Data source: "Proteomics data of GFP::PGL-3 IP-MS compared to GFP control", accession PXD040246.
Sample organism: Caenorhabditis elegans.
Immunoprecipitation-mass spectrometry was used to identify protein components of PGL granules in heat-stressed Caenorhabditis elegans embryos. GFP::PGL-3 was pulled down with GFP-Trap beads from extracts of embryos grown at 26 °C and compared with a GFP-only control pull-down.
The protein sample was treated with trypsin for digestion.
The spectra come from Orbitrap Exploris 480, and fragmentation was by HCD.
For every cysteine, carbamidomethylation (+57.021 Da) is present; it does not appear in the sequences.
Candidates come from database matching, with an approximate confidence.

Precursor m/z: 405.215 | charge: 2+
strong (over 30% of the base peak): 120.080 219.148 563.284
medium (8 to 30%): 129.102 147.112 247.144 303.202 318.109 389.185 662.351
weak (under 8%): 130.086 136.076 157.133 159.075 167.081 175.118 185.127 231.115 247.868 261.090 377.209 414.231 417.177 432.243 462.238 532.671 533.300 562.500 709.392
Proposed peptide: FVMEGVK, secure
Elemental formula: C37H60N8O10S | Bonds covered: 5 of 6 | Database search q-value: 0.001 | Organism: Caenorhabditis elegans | Order not fixed by the main ion series: G5-V6
Matched peaks: 147.112 (y1 +K), 303.202 (y3 +GV), 432.243 (y4 +E), 563.284 (y5 +M), 662.351 (y6 +V), 247.144 (b2 +FV), 129.102 (y1-H2O), 130.086 (y1-NH3), 414.231 (y4-H2O), 219.148 (a2), 231.115 (internal VM), 261.090 (internal ME), 318.109 (internal MEG), 417.177 (internal VMEG), 120.080 (immonium F)